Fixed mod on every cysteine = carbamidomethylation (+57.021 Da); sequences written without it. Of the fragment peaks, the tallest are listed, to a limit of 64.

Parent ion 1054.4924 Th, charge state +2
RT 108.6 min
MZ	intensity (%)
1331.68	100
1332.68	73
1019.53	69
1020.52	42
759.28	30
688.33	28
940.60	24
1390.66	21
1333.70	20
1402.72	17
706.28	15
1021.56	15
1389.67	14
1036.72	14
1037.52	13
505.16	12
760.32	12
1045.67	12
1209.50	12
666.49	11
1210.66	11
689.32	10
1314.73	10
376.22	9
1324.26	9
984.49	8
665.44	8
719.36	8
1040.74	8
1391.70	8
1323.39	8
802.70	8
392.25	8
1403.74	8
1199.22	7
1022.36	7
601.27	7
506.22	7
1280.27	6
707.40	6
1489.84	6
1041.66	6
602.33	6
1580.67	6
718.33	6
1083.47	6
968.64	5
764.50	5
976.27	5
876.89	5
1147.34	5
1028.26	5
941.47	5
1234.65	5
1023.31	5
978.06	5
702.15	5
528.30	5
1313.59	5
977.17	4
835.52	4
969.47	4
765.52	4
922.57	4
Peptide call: [+42.0106]-ADFENSAPSQPSAVHSFFK
Reliability: 99%
Could also be: none
Calculated monoisotopic mass: 2106.9647 Da
Error: +2.6 ppm
Explained intensity: 62%
Backbone bonds with an ion: 13 of 18
Order not shown by the fragments: A1-D2, S9-Q10, S16-K19
Fragment matches:
mz,ion
528.30,y_4+
665.44,y_5+
764.50,y_6+
835.52,y_7+
922.57,y_8+
1019.53,y_9+
1234.65,y_11+
1331.68,y_12+
666.49,y_12++
1402.72,y_13+
1489.84,y_14+
940.60,y_17++
376.22,b_3+
505.16,b_4+
706.28,b_6+
1580.67,b_15+
1313.59,y_12-H2O+
1314.73,y_12-NH3+
601.27,b_5-H2O+
688.33,b_6-H2O+
759.28,b_7-H2O+
1045.67,precursor-H2O++
707.40,b_6+ isotope
1020.52,y_9+ isotope
1332.68,y_12+ isotope
1403.74,y_13+ isotope

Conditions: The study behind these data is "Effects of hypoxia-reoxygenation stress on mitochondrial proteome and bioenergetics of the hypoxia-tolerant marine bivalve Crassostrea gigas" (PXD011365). Biological source: Magallana gigas. Sample conditions: material: gill mitochondria; extract: phosphoprotein-enriched mitochondrial proteins. Digested with trypsin. The fragmentation method was CID. Low-resolution MS/MS; allow 0.5 m/z on fragment masses.